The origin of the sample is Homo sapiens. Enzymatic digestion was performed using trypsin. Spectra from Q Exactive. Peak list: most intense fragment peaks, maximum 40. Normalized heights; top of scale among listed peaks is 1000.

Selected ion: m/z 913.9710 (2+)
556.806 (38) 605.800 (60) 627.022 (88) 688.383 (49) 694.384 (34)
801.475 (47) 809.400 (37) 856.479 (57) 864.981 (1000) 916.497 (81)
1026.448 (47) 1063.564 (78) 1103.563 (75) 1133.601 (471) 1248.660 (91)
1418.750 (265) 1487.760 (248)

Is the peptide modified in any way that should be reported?
Yes. Present: phosphorylation on S3.

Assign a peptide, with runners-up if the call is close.
KLS[Phospho]GLNAFDIAEELVK (prob. 99%)

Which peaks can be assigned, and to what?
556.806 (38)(b11-H3PO4²⁺) 605.800 (60)(b11²⁺) 627.022 (88)(?) 688.383 (49)(y6) 694.384 (34)(?)
801.475 (47)(y7) 809.400 (37)(?) 856.479 (57)(?) 864.981 (1000)(parent-H3PO4²⁺) 916.497 (81)(y8)
1026.448 (47)(b9) 1063.564 (78)(y9) 1103.563 (75)(?) 1133.601 (471)(?) 1248.660 (91)(y11)
1418.750 (265)(y13) 1487.760 (248)(y14-H3PO4)

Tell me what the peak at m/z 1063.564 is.
The annotation at m/z 1063.564 is y9, which stands for the last 9 residues (FDIAEELVK), charge 1+.

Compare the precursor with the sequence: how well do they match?
The mass error is +2.6 ppm, as the calculated m/z is 913.9686.

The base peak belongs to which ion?
m/z: 864.981 | Ion: parent-H3PO4²⁺ | Description: the whole peptide after loss of phosphoric acid

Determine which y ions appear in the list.
y6, y7, y8, y9, y11 and y13.